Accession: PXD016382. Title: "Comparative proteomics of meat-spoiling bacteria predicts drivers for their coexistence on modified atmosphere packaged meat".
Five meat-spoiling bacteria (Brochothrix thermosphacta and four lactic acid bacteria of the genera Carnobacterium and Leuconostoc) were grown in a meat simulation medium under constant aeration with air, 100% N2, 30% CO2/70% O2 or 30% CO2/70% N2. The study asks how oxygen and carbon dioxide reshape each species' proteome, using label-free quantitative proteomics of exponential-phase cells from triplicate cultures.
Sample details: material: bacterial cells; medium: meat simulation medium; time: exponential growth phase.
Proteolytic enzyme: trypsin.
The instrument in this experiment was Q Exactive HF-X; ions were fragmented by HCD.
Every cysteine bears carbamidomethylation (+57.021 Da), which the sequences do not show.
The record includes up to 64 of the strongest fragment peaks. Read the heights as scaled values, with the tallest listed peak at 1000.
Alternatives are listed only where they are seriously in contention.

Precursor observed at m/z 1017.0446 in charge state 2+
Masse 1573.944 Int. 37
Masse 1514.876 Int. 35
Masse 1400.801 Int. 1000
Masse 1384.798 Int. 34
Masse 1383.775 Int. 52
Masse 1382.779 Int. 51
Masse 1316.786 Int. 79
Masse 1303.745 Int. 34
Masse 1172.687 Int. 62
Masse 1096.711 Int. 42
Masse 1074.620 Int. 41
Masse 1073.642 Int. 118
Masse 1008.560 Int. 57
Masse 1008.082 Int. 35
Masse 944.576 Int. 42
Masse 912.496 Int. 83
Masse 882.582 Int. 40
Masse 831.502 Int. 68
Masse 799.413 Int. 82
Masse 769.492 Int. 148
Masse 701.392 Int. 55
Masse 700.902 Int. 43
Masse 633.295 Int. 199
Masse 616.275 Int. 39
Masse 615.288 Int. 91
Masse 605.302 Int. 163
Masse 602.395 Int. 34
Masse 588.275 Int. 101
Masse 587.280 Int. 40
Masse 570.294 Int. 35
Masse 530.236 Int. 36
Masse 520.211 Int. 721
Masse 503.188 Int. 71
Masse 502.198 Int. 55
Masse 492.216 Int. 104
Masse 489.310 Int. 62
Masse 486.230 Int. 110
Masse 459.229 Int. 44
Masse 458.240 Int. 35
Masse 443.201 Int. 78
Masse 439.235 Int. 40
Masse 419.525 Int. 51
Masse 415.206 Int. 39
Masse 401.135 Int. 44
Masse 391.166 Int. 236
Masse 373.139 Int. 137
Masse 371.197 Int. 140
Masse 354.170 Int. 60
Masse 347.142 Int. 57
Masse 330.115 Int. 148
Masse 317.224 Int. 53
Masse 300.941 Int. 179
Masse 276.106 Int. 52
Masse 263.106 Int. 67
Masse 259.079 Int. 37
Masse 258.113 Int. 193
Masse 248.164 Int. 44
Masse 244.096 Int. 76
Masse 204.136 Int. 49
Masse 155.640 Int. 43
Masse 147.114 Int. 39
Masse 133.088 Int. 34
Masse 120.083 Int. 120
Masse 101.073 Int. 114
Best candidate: FDQEIPMVELTQILQTK
Conf.: 0.90
Elemental formula: C91H149N21O29S
Monoisotopic mass: 2032.0551 Da
Mass error: +9.6 ppm
Intensity explained: 65%
Backbone bonds with an ion: 11 of 16
Fragment ions: 101.073 Imm-Q, 120.083 Imm-F, 147.114 y1, 244.096 internal-DQ, 248.164 y2, 258.113 internal-QE, 263.106 b2, 371.197 internal-QEI, 373.139 internal-DQE, 391.166 b3, 489.310 y4, 492.216 a4, 502.198 b4-H2O, 503.188 b4-NH3, 520.211 b4, 602.395 y5, 605.302 a5, 615.288 b5-H2O, 616.275 b5-NH3, 633.295 b5, 700.902 y12²⁺, 831.502 y7, 1073.642 y9, 1303.745 y11, 1382.779 y12-H2O, 1383.775 y12-NH3, 1400.801 y12